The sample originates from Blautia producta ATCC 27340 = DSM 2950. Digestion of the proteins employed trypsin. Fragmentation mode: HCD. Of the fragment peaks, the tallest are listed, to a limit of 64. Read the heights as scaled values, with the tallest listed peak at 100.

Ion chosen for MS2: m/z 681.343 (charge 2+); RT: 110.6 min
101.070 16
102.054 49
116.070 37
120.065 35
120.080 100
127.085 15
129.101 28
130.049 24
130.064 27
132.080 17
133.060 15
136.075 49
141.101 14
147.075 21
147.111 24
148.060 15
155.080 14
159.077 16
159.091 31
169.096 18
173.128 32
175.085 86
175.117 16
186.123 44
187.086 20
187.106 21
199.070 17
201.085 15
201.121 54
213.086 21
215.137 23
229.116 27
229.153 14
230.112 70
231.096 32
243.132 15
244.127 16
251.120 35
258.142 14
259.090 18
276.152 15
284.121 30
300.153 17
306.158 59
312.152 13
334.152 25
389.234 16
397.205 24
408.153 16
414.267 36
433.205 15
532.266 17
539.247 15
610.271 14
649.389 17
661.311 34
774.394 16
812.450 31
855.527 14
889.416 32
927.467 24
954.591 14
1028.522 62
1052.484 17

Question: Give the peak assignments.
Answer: imm. F 120.080 | y8 1028.522 | a2 306.158 | imm. Y 136.075 | imm. E 102.054 | imm. W 159.091 | y6 812.450 | y1-H2O 129.101 | b2 334.152 | y7 927.467 | y1 147.111 | y5 649.389 | y3 389.234 | internal-N[+0.9840]YFL 539.247 | y2 276.152 | y2-H2O 258.142

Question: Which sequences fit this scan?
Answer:
1) FWTN[+0.9840]YFLIEK, 0.99

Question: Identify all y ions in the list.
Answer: y1, y2, y3, y5, y6, y7 and y8.